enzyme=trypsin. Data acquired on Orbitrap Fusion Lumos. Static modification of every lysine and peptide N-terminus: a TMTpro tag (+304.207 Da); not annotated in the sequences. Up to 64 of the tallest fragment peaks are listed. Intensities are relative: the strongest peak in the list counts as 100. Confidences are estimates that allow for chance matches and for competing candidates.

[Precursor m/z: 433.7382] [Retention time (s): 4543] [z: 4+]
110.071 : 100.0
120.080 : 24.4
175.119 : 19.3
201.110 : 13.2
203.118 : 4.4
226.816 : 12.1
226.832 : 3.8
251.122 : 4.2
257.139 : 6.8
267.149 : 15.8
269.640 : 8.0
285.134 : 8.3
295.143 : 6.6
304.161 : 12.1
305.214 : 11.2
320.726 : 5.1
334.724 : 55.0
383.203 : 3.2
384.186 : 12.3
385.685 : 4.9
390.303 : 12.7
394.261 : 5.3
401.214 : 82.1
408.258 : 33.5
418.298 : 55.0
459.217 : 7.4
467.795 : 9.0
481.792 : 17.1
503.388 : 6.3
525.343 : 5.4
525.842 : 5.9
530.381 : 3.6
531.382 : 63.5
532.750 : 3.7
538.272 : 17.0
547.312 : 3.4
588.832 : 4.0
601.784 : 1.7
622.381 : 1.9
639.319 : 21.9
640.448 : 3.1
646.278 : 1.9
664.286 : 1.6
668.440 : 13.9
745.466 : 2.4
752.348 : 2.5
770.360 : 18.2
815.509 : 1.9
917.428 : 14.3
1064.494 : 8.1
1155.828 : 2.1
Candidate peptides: {"LLHFFMTHPER": "99%"}
Chemical formula: C75[13C]7H123N19[15N]2O18S | Calculated monoisotopic mass: 1730.9251 Da | Precursor mass error: -0.8 ppm | Share of listed intensity explained: 91% | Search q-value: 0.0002 | Observed mass: 1730.924 Da | Order not shown by the fragments: none
Ion assignments: Imm-H = 110.07; Imm-F = 120.08; y1 = 175.12; y3^2 = 201.11; int(HF-28) = 257.14; int(FF-28) = 267.15; y4^2 = 269.64; int(HF) = 285.13; int(FF) = 295.14; y2 = 304.16; whole tag = 305.21; b3^2 = 334.72; y3-18 = 383.20; y3-17 = 384.19; y6^2 = 385.69; a1 = 390.30; y3 = 401.21; b4^2 = 408.26; b1 = 418.30; y7^2 = 459.22; b5^2 = 481.79; a2 = 503.39; b2 = 531.38; y8^2 = 532.75; y4 = 538.27; b6^2 = 547.31; b7-18^2 = 588.83; y5 = 639.32; a3 = 640.45; b3 = 668.44; y6-18 = 752.35; y6 = 770.36; b4 = 815.51; y7 = 917.43; y8 = 1064.49